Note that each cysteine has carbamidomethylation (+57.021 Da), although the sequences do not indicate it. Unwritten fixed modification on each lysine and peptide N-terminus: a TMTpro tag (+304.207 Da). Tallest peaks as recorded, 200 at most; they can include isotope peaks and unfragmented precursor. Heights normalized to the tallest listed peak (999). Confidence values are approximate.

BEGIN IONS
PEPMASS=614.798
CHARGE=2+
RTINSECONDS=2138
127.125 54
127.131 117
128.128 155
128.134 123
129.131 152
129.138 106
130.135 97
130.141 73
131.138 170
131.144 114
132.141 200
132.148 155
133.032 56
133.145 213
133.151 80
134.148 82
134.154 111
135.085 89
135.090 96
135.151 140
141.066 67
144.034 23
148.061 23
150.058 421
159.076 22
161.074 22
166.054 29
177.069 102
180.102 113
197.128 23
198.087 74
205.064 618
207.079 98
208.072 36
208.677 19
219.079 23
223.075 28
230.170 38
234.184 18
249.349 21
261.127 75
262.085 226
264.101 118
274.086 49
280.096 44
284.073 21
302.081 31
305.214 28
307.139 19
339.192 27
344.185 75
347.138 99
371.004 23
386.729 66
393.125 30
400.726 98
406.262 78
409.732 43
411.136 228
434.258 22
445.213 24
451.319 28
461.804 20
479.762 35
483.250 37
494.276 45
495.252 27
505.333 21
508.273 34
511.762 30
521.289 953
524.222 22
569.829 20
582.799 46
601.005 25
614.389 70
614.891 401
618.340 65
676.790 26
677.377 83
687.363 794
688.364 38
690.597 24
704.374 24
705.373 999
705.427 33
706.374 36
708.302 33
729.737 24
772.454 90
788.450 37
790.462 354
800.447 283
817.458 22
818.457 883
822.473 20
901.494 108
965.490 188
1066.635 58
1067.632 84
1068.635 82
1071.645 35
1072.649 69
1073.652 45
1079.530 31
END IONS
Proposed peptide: TDPSIM[Oxidation]GGM (0.99)
PTMs: oxidation on M6
Formula: C44[13C]7H86N10[15N]2O18S2
Matched intensity: 77%
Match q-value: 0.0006
Protein match: ATP synthase peripheral stalk subunit OSCP, mitochondrial (Atp5po, Q9DB20)
Species: Mus musculus
Residues the ladder does not order: none
Fragment ions:
* 127.13 = tag reporter
* 127.13 = tag reporter
* 128.13 = tag reporter
* 128.13 = tag reporter
* 129.13 = tag reporter
* 129.14 = tag reporter
* 130.14 = tag reporter
* 130.14 = tag reporter
* 131.14 = tag reporter
* 131.14 = tag reporter
* 132.14 = tag reporter
* 132.15 = tag reporter
* 133.15 = tag reporter
* 133.15 = tag reporter
* 134.15 = tag reporter
* 134.15 = tag reporter
* 135.15 = tag reporter
* 150.06 = y1
* 177.07 = int M[Oxidation]G-CO
* 205.06 = int M[Oxidation]G
* 207.08 = y2
* 261.13 = int IM[Oxidation]
* 262.09 = int M[Oxidation]GG
* 264.10 = y3
* 305.21 = whole tag
* 347.14 = y4-CH4SO
* 393.13 = y4-H2O
* 406.26 = b1
* 411.14 = y4
* 445.21 = int PSIM[Oxidation]
* 521.29 = b2
* 524.22 = y5
* 582.80 = p-CH4SO^2+
* 618.34 = b3
* 677.38 = a4
* 687.36 = b4-H2O
* 688.36 = b4-H2O iso1
* 705.37 = b4
* 706.37 = b4 iso1
* 708.30 = y7
* 790.46 = a5
* 800.45 = b5-H2O
* 818.46 = b5
* 901.49 = b6-CH4SO
* 965.49 = b6
* 1079.53 = b8

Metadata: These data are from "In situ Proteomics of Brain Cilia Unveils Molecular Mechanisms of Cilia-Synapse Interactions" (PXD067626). Sample from Mus musculus. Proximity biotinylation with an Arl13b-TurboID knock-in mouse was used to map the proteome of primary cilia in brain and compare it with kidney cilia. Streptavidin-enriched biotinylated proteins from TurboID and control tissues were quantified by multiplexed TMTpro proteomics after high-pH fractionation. Recorded for this sample: extract: streptavidin-enriched biotinylated proteins; fraction: fraction 4. Digested with trypsin. Which fragmentation method? HCD.